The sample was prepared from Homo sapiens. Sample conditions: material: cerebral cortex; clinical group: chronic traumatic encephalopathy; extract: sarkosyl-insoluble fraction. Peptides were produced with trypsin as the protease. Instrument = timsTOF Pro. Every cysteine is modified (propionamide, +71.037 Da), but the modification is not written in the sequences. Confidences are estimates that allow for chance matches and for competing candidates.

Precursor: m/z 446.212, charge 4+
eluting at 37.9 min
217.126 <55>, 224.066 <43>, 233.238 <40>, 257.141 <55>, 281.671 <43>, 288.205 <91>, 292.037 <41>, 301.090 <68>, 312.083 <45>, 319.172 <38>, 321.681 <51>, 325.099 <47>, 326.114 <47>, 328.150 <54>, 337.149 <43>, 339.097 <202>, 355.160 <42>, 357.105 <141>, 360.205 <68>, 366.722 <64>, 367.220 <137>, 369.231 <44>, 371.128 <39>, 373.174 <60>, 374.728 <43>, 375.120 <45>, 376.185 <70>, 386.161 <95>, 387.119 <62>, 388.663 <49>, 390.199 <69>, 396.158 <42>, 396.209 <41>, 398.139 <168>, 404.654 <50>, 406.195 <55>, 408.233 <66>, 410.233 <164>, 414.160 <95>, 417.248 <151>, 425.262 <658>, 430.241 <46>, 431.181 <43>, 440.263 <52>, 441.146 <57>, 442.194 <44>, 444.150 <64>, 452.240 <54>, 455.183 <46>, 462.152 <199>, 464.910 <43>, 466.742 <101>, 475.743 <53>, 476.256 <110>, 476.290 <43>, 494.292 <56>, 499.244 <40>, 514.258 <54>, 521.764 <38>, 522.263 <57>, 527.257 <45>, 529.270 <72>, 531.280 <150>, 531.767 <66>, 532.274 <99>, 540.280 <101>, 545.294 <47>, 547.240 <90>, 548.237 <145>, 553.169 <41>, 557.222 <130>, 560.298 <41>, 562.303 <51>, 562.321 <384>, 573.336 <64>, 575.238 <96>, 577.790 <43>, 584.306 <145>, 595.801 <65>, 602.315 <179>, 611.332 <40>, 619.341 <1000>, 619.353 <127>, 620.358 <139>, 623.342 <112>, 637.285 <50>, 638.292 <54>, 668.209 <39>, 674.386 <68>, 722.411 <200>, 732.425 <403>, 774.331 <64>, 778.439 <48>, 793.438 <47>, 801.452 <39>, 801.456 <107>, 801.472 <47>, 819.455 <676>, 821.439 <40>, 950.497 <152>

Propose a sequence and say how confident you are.
DSDSGLEQMSIGHHIR, very strong

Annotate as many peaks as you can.
288.21 y2, 366.72 y6²⁺, 373.17 internal-DSGL, 387.12 b4-H2O, 408.23 y3-NH3, 410.23 y7²⁺, 425.26 y3, 462.15 b5, 466.74 y8-H2O²⁺, 527.26 y14³⁺, 545.29 y4-NH3, 547.24 a6, 557.22 b6-H2O, 562.32 y4, 575.24 b6, 595.80 y10-NH3²⁺, 602.32 y5-NH3, 619.34 y5, 732.43 y6, 801.45 y7-H2O, 819.46 y7, 950.50 y8

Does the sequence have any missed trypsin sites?
No.